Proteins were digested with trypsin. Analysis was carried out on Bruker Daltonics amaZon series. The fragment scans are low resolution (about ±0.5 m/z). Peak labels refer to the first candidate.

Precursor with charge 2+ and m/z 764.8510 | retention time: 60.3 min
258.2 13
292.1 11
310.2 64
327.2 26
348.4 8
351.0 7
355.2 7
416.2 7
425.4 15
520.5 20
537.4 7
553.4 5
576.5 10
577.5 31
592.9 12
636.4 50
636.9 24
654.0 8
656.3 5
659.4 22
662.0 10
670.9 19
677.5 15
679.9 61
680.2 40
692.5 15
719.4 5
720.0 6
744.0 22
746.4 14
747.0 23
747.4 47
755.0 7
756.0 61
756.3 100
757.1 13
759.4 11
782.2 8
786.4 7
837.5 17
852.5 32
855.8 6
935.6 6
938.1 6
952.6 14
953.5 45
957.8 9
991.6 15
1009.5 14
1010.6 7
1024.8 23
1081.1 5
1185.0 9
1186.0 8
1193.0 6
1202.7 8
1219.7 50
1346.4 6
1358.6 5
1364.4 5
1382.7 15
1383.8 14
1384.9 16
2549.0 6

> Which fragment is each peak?
258.2 b3+, 292.1 y2-H2O+, 310.2 y2+, 327.2 b4-H2O+, 520.5 y4+, 576.5 b6+, 577.5 y5+, 592.9 y10++, 636.4 y11++, 659.4 b7-H2O+, 670.9 y12-H2O++, 677.5 b7+, 679.9 y12++, 692.5 y6+, 756.3 p-H2O++, 837.5 b8+, 852.5 y7+, 935.6 y8-H2O+, 952.6 b9+, 953.5 y8+, 991.6 b10-H2O+, 1009.5 b10+, 1010.6 b10+ iso1, 1024.8 y9+, 1219.7 b12+, 1358.6 y12+, 1382.7 b13+, 1383.8 b13+ iso1

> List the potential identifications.
GISSC[Carbamidomethyl]ATC[Carbamidomethyl]DGPLYK, probability 99%